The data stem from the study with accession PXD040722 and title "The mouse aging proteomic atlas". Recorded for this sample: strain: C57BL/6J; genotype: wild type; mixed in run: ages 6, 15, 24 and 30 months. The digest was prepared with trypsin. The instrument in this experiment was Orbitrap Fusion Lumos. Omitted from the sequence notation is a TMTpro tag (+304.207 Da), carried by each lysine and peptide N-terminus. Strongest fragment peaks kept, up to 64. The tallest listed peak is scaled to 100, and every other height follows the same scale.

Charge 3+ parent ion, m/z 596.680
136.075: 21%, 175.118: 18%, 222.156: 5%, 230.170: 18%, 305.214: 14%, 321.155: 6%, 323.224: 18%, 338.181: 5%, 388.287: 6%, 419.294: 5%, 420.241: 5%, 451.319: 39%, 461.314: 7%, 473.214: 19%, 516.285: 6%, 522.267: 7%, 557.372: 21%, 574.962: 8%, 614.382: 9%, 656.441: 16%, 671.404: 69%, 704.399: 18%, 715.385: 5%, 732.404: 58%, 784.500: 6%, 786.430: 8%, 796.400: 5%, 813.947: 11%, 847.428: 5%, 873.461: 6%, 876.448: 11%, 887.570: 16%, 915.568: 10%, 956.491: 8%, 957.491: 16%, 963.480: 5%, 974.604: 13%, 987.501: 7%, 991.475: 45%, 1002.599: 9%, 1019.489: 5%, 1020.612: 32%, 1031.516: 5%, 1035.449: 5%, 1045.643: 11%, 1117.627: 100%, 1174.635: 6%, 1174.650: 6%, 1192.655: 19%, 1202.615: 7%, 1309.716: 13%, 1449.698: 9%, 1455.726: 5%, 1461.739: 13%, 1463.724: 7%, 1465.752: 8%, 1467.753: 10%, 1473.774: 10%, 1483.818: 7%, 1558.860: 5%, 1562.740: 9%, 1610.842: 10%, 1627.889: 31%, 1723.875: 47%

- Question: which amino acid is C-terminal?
  Lysine, written K.

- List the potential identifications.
  RIVQNSN(deam)GYK (confidence 99%)

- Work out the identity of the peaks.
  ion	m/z
y1+	451.32
y2+	614.38
y3+	671.40
y4+	786.43
y5+	873.46
y6+	987.50
b1+	461.31
b5+	915.57
b6+	1002.60
b7+	1117.63
b8+	1174.65
y9-H2O+	1309.72
b2-NH3+	557.37
b3-NH3+	656.44
b4-NH3+	784.50
a5+	887.57
a6+	974.60
imm Y	136.08
whole tag	305.21

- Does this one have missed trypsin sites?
  After R1; 1 in total.

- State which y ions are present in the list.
  y1, y2, y3, y4, y5 and y6.